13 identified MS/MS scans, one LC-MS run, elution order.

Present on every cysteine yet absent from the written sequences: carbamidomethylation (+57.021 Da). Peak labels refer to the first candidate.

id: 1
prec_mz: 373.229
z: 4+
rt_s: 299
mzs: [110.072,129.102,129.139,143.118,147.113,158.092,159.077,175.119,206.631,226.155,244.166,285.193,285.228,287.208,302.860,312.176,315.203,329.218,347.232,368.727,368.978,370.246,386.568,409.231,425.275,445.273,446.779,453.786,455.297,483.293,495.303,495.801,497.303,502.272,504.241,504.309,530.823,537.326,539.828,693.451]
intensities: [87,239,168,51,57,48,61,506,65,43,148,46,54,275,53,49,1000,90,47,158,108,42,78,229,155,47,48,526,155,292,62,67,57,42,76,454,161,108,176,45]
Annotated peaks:
  175.119 y1 +R
  453.786 y8++
  302.860 y8+++
  504.309 y9++ +T
  539.828 y10++ +A
  483.293 b5
  158.092 y1-NH3
  445.273 y8-NH3++
  495.303 y9-H2O++
  495.801 y9-NH3++
  530.823 y10-H2O++
  368.727 precursor-H2O++++
  368.978 precursor-NH3++++
  497.303 precursor+++
Hits:
#1 LVAQATSGAKFLKR, 90%
Formula: C67H116N20O18; Measured neutral mass: 1488.887 Da; Stretches of unproven order: L1-Q4, S7-K13

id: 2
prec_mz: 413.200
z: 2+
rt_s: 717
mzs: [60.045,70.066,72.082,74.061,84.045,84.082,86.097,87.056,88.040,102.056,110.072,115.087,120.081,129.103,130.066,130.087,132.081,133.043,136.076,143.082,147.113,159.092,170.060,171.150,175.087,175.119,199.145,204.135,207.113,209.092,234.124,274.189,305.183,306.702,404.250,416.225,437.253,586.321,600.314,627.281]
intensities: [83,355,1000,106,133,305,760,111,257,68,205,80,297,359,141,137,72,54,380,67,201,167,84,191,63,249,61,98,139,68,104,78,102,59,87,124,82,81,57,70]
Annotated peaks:
  147.113 y1 +K
  305.183 y3 +SA
  404.250 y4 +V
  129.103 y1-H2O
  130.087 y1-NH3
  87.056 a1
  234.124 a2
  60.045 imm. S
  72.082 imm. V
  84.082 imm. K-NH3
  120.081 imm. F
  133.043 imm. C(cam)
Hits:
#1 NFCVSAK, 90%
Formula: C35H56N10O11S; Measured neutral mass: 824.385 Da; Stretches of unproven order: N1-C3, S5-A6

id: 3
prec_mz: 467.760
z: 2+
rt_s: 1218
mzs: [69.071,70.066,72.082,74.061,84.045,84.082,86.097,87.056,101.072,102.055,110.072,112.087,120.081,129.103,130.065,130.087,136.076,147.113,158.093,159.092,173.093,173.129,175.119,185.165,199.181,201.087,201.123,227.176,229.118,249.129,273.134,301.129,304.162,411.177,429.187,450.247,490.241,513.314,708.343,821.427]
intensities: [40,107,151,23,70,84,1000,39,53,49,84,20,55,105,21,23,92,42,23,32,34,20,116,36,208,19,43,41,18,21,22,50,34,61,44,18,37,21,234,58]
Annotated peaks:
  175.119 y1 +R
  450.247 y4 +GAF
  708.343 y7 +GSN
  821.427 y8 +L
  227.176 b2 +IL
  158.093 y1-NH3
  199.181 a2
  86.097 imm. L/I
  87.056 imm. N
  112.087 imm. R-NH3
  120.081 imm. F
Hits:
#1 ILGSNGAFR, 99%
Formula: C41H67N13O12; Measured neutral mass: 933.505 Da; Stretches of unproven order: G3-N5, G6-F8

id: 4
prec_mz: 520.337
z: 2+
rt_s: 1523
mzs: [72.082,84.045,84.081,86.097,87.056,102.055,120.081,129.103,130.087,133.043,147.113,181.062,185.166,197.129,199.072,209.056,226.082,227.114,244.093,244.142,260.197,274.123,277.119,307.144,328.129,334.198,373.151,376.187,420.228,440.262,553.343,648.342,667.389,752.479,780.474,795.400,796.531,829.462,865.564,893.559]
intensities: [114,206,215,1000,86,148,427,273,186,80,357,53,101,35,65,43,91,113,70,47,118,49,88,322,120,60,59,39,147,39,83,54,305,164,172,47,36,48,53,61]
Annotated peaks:
  147.113 y1 +K
  260.197 y2 +L
  796.531 y7
  244.142 b2 +SR
  440.262 b4 +PV
  553.343 b5 +I
  667.389 b6 +N
  334.198 b6++
  780.474 b7 +I
  893.559 b8 +L
  129.103 y1-H2O
  130.087 y1-NH3
  227.114 b2-NH3
  752.479 a7
  865.564 a8
  197.129 int PV
  72.082 imm. V
  84.081 imm. K-NH3
  86.097 imm. L/I
  87.056 imm. N
Hits:
#1 SRPVINILK, 99%
Formula: C47H86N14O12; Measured neutral mass: 1038.659 Da; Stretches of unproven order: S1-R2, P3-V4

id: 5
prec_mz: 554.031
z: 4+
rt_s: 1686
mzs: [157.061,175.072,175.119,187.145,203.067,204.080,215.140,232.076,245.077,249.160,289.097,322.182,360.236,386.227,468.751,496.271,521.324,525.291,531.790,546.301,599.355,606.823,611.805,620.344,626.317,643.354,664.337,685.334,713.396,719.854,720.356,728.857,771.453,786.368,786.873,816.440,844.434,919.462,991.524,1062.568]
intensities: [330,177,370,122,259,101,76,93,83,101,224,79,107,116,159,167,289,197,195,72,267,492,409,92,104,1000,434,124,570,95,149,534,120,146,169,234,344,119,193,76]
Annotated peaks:
  175.119 y1 +R
  360.236 y3 +GK
  546.301 y5 +GE
  643.354 y6 +P
  322.182 y6++
  771.453 y7 +K
  386.227 y7++
  991.524 y9 +GY
  496.271 y9++
  1062.568 y10 +A
  531.790 y10++
  611.805 y11++ +C
  685.334 y12++ +F
  599.355 b5
  713.396 b6 +N
  844.434 b7 +M
  816.440 a7
  187.145 int IT-CO
  204.080 int CA-CO
  215.140 int IT
  232.076 int CA
  289.097 int CAG
Hits:
#1 IRITDNMFCAGYKPGEGKR, 99%
Formula: C95H153N29O28S2; Measured neutral mass: 2212.095 Da; Stretches of unproven order: I1-D5, G11-Y12, G15-E16, G17-K18

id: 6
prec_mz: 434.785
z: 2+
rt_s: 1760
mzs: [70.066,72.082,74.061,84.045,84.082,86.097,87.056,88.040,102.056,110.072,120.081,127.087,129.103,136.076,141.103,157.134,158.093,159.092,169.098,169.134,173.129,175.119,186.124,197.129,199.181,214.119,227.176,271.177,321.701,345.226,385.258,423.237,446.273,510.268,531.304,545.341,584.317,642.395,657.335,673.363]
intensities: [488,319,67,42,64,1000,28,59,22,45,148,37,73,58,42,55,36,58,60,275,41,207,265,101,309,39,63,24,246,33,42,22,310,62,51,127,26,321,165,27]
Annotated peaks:
  175.119 y1 +R
  446.273 y4 +SAI
  545.341 y5 +V
  642.395 y6 +P
  321.701 y6++
  227.176 b2 +IL
  158.093 y1-NH3
  271.177 y2-NH3
  199.181 a2
  169.134 int PV-CO
  197.129 int PV
  70.066 imm. P
  72.082 imm. V
  86.097 imm. L/I
Hits:
#1 ILPVSAIR, 98%
Formula: C40H73N11O10; Measured neutral mass: 867.555 Da; Stretches of unproven order: S5-I7

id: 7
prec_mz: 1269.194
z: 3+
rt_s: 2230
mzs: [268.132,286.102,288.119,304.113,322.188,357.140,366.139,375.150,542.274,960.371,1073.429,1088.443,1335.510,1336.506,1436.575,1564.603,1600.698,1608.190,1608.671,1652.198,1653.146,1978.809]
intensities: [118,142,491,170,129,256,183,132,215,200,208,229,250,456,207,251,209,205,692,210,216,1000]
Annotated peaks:
  322.188 y2 +FR
  542.274 y4 +GY
  960.371 y7 +CEE
  1088.443 y8 +Q
  1335.510 y10 +SC
  1436.575 y11 +T
  1564.603 y13 +GA
  1978.809 y17
  1608.190 y27++
  288.119 b3 +SEA
  375.150 b4 +S
  357.140 b4-H2O
  286.102 int SES-H2O
  304.113 int SES
Hits:
#1 SEASESPCLECPEHTLPSTEGATSCQCEEGYFR, 90%
Formula: C154H233N43O62S4; Measured neutral mass: 3804.560 Da; Stretches of unproven order: S1-A3, E5-S6, P7-L16, P17-E20, G21-A22, S24-C25, C27-E29, G30-Y31, F32-R33

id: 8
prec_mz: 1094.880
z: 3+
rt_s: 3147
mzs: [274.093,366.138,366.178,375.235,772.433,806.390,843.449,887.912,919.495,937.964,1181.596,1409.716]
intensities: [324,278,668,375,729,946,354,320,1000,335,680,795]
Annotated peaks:
  375.235 y3 +SIR
  772.433 y7
  919.495 y8 +F
  1181.596 y10 +FD
  1409.716 y12 +VE
  366.178 b3 +VEH
  843.449 b7
  806.390 b14++
Hits:
#1 VEHINLHPELDGQEYVVEFDFPGKDSIR, 90%
Formula: C148H220N38O47; Measured neutral mass: 3281.618 Da; Stretches of unproven order: V1-H3, I4-H7, P8-E14, Y15-V16, V17-E18, F19-D20, P22-D25, S26-R28

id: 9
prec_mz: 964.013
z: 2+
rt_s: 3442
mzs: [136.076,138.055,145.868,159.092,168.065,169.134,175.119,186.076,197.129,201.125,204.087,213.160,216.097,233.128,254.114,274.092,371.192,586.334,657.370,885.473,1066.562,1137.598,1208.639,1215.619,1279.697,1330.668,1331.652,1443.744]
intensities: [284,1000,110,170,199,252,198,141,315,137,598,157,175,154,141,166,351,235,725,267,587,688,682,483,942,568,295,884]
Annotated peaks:
  175.119 y1 +R
  586.334 y5
  657.370 y6 +A
  885.473 y8 +ID
  1215.619 y12
  1330.668 y13 +D
  1443.744 y14 +I
  371.192 b4
  254.114 b3-H2O
  1137.598 b12-H2O
  169.134 int PV-CO
  197.129 int PV
  213.160 int VI
Hits:
#1 SSPVIIDASTAIDAPSNLR, 90%
Formula: C82H139N23O30; Measured neutral mass: 1926.011 Da; Stretches of unproven order: S1-V4, A8-A11, I12-D13, P15-L18

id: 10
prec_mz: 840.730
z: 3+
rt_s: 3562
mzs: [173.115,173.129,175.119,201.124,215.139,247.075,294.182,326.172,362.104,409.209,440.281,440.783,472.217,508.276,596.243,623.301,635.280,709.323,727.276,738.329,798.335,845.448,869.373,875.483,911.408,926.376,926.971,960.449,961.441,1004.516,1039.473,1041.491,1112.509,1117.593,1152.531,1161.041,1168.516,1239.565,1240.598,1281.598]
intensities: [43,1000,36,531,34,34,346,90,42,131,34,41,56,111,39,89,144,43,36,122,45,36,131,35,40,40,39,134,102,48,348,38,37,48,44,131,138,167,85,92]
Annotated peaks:
  294.182 y2 +FK
  409.209 y3 +D
  508.276 y4 +V
  623.301 y5 +D
  738.329 y6 +D
  869.373 y7 +M
  1039.473 y9 +GL
  1168.516 y10 +E
  1281.598 y11 +I
  201.124 b2 +TV
  1239.565 b12
  173.129 a2
  247.075 int MD
  362.104 int MDD
Hits:
#1 TVLSANADHMAQIEGLMDDVDFK, 90%
Formula: C107H170N28O38S2; Measured neutral mass: 2519.168 Da; Stretches of unproven order: T1-V2, L3-Q12, G15-L16, F22-K23

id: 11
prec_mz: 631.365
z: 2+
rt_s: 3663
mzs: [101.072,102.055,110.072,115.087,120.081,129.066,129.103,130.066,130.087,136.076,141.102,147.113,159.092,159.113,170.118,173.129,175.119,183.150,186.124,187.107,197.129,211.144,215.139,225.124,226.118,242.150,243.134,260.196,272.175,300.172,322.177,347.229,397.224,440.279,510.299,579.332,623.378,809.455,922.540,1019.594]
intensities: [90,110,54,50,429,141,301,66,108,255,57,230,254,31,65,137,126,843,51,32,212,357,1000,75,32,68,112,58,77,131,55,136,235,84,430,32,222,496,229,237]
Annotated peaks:
  147.113 y1 +K
  260.196 y2 +L
  347.229 y3 +S
  623.378 y5 +IY
  809.455 y6 +W
  922.540 y7 +L
  1019.594 y8 +P
  243.134 b2 +EI
  129.103 y1-H2O
  130.087 y1-NH3
  225.124 b2-H2O
  322.177 b3-H2O
  102.055 a1
  215.139 a2
  183.150 int IP-CO
  211.144 int IP
  272.175 int LW-CO
  300.172 int LW
  397.224 int PLW
  136.076 imm. Y
  159.092 imm. W
Hits:
#1 EIPLWIYSLK, 99%
Formula: C63H96N12O15; Measured neutral mass: 1260.715 Da; Stretches of unproven order: E1-I2, I6-Y7

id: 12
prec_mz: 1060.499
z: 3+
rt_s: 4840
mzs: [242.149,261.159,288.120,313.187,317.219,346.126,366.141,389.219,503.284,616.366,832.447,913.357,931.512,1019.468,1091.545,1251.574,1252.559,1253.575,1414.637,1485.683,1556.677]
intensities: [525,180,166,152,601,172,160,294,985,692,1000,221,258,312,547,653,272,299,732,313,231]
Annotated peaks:
  317.219 y3 +LGK
  503.284 y5 +GE
  616.366 y6 +L
  832.447 y8 +SE
  931.512 y9 +V
  1091.545 y10 +C
  1251.574 y11 +C
  1414.637 y12 +Y
  1485.683 y13 +A
  346.126 b3 +SEE
  1019.468 b9
  242.149 int QL
  261.159 int LF
  288.120 int SEA
  313.187 int LAQ
  389.219 int QLF
Hits:
#1 SEEM(ox)TLAQLFLQSEAAYCCVSELGELGK, 90%
Formula: C135H215N33O49S3; Measured neutral mass: 3178.475 Da; Stretches of unproven order: S1-E3, M4-L9, F10-A15, S21-E22, G24-E25, L26-K28

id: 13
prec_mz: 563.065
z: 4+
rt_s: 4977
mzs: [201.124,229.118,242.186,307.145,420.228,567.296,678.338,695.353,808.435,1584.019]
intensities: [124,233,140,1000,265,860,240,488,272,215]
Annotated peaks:
  307.145 y2 +CK
  420.228 y3 +I
  567.296 y4 +F
  695.353 y5 +Q
  808.435 y6 +L
  242.186 b2 +IK
  201.124 int EV-CO
  229.118 int EV
Hits:
#1 IKPLGFTEEVEVVLQFICK, 90%
Formula: C105H169N23O29S; Measured neutral mass: 2248.231 Da; Stretches of unproven order: I1-K2, P3-V13, C18-K19

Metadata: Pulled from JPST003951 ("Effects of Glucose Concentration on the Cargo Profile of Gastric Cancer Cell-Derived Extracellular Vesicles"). In terms of species, the sample is from Mus musculus. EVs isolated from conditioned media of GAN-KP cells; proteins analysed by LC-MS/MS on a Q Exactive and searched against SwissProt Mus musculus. Sample details: strain: GAN-KP gastric cancer cells; material: extracellular vesicles from conditioned medium. Digestion protease: trypsin. Mass spectrometer: Q Exactive.